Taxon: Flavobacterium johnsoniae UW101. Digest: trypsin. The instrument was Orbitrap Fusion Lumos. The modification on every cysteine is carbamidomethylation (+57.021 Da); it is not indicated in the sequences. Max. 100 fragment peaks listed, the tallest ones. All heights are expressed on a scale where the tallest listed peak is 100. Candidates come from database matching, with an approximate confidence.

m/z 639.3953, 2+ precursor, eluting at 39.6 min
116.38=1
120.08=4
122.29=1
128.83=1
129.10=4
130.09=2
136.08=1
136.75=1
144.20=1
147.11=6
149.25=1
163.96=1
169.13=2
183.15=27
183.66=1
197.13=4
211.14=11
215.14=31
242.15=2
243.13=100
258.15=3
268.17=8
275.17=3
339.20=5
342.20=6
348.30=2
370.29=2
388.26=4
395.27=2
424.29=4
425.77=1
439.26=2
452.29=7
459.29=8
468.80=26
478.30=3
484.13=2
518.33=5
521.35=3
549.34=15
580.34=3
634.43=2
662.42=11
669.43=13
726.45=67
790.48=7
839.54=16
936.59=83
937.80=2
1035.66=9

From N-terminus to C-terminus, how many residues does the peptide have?
12 residues.

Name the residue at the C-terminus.
Lysine (K).

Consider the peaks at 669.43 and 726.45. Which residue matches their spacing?
They sit 57.02 apart, and that matches glycine (G) (residue mass 57.02).

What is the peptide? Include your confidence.
1) LEVPIGPIAIQK, 99%

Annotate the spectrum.
129.10	y1-H2O
130.09	y1-NH3
147.11	y1
169.13	internal-VP-CO
183.15	internal-PI-CO
197.13	internal-VP
211.14	internal-PI
215.14	a2
242.15	internal-IQ
243.13	b2
258.15	y2-NH3
268.17	internal-PIG
275.17	y2
339.20	internal-GPIA
342.20	b3
388.26	y3
395.27	internal-PIAI
439.26	b4
459.29	y4
468.80	y9 2+
478.30	internal-PIGPI
518.33	y10 2+
549.34	internal-PIGPIA
669.43	y6
726.45	y7
839.54	y8
936.59	y9
1035.66	y10

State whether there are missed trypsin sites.
None present.